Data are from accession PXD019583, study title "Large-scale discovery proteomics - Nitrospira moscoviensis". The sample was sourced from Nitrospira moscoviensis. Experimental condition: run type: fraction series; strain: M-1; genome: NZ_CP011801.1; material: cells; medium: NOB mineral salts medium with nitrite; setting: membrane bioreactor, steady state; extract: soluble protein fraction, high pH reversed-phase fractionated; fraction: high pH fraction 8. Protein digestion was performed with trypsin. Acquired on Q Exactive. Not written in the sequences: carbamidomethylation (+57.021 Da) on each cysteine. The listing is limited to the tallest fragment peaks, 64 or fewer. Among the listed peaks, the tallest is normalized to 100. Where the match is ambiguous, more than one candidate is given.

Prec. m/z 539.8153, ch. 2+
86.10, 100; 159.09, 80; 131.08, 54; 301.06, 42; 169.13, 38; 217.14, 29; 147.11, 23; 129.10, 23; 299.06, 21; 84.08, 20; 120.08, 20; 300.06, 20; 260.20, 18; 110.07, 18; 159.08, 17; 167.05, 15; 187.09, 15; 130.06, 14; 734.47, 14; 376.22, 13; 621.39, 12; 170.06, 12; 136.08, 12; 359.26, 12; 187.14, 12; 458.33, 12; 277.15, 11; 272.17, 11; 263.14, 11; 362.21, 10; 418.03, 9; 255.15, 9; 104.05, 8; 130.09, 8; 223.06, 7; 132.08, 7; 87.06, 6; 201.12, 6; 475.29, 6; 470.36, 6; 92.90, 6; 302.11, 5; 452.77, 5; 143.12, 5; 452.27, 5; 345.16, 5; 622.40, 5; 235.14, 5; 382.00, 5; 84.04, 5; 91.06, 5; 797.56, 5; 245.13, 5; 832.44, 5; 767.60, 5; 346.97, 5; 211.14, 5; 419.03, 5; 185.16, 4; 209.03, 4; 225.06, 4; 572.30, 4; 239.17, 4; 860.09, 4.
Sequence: SAWLYVVLK
Posterior probability: 0.99
Elemental formula: C54H83N11O12 | Calculated mass: 1077.6223 Da | Cleavages seen: 7 of 8 | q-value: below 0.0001 | From protein: Sulfurtransferase (NITMOv2_3597, A0A0K2GGM9) | Protein positions: 239-247 | Neutral mass: 1077.616 Da | Order not shown by the fragments: S1-A2
Interpreted peaks:
84.08 → K-NH3 immonium
86.10 → L/I immonium
129.10 → y1-H2O
130.09 → y1-NH3
131.08 → a2
136.08 → Y immonium
147.11 → y1
159.08 → b2
159.09 → W immonium
235.14 → int(YV-CO)
260.20 → y2
263.14 → int(YV)
277.15 → int(LY)
345.16 → b3
359.26 → y3
362.21 → int(YVV)
376.22 → int(LYV)
452.27 → y7-NH3++
452.77 → y7-NH3++ isotope
458.33 → y4
475.29 → int(LYVV)
621.39 → y5
734.47 → y6